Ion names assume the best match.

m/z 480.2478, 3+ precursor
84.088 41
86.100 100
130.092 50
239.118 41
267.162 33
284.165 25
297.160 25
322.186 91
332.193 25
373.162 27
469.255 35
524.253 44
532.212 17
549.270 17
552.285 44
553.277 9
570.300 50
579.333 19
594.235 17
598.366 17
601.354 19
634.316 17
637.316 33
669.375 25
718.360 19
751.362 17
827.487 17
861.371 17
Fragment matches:
m/z 332.193: y3
m/z 469.255: y4
m/z 552.285: y5-H2O
m/z 553.277: y5-NH3
m/z 570.300: y5
m/z 669.375: y6
Best hit: GNGLEGELVTHNAK
Match probability: 90%
Elemental formula: C60H99N19O22 | Precursor mass error: +0.3 ppm | Matched intensity: 21% | Cleavages seen: 4 of 13 | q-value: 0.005 | Protein: DNA ligase (ligA, A0A496JGL0) | Organism: Helicobacter pylori | Observed mass: 1437.722 Da

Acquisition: Conditions of this sample: organism: Helicobacter pylori. Digested with trypsin.